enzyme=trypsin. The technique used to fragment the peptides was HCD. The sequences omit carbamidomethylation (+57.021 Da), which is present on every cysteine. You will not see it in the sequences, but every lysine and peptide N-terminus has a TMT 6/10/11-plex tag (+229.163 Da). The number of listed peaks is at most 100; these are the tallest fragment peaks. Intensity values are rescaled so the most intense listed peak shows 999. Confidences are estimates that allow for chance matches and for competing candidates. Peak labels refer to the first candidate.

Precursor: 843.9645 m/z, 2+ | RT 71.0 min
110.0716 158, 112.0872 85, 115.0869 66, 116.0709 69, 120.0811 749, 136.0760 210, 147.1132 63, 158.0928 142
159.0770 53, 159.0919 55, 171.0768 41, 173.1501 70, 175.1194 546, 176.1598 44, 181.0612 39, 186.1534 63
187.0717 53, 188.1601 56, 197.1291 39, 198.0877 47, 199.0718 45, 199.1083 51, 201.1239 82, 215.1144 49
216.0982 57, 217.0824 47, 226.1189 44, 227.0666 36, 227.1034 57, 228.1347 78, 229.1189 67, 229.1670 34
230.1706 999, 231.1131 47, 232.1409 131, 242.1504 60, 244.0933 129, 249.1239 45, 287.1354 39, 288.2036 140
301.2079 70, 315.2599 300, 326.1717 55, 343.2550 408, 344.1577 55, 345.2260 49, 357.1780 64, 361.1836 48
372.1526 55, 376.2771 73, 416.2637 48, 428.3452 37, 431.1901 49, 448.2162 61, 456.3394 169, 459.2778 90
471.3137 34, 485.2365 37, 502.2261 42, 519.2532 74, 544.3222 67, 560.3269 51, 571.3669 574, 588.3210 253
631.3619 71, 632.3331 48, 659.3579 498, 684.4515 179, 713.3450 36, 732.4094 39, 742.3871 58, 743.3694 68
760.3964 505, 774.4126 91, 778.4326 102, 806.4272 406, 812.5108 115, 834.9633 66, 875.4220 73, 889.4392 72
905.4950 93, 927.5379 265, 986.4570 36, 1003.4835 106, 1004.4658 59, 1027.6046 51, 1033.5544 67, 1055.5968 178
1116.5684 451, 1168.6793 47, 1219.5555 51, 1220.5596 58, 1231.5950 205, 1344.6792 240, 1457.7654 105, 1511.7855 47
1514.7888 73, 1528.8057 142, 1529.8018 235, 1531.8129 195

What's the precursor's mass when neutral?
Subtract 1.00728 from the m/z and multiply the result by 2: 1685.914 Da.

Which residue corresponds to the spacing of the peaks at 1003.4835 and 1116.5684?
The residue matching the gap of 113.0849 is leucine or isoleucine (L/I), residue mass 113.0841.

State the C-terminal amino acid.
Arginine (R)

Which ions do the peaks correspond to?
230.1706: intact tag, 571.3669: b3, 175.1194: y1, 760.3964: y7, 1116.5684: y10, 343.2550: b1, 315.2599: a1, 927.5379: b6, 1344.6792: y12, 1231.5950: y11, 684.4515: b4, 1055.5968: b7, 456.3394: b2, 158.0928: y1-17, 244.0933: QD internal, 812.5108: b5, 1003.4835: y9, 112.0872: imm R-17, 201.1239: ID-28 internal, 519.2532: y5, 875.4220: y8, 743.3694: y7-17, 229.1189: ID internal, 834.9633: p-18(2+), 357.1780: DIQ internal, 448.2162: y4, 242.1504: IQ internal, 742.3871: y7-18, 216.0982: ASG internal, 372.1526: QDQ internal, 344.1577: y3-17, 187.0717: GE internal, 159.0770: AS internal, 1027.6046: a7, 431.1901: y4-17, 632.3331: y6, 361.1836: y3, 198.0877: ASG-18 internal, 1168.6793: b8, 502.2261: y5-17, 287.1354: y2-17, 485.2365: IQDQ internal, 428.3452: a2, 986.4570: y9-17

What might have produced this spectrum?
LIDIQDQIASGER - 99%

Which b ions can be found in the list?
b1, b2, b3, b4, b5, b6, b7 and b8.

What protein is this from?
Peptide-N(4)-(N-acetyl-beta-glucosaminyl)asparagine amidase (Pngl, Q7KRR5), residues 202 to 214.

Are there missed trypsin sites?
None were missed.

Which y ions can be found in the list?
y1, y3, y4, y5, y6, y7, y8, y9, y10, y11 and y12.